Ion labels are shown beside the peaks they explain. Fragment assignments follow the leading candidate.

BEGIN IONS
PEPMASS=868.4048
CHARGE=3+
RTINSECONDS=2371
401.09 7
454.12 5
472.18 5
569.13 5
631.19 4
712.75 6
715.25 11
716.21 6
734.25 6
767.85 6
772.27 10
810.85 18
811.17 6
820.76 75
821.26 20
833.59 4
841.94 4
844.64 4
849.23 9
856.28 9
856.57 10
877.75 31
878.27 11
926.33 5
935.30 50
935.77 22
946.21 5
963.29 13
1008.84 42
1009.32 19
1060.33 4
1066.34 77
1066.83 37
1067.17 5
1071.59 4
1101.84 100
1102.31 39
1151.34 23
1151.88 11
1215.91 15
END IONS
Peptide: unknown
Observed mass: 2602.193 Da

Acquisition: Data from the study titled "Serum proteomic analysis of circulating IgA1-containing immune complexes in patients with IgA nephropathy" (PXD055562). Sampled organism(s): Homo sapiens. The sample was digested using trypsin. The measurements used LTQ Orbitrap Velos as the mass spectrometer and CID for fragmentation. Fragments were measured at unit resolution, so match them within 0.5 m/z.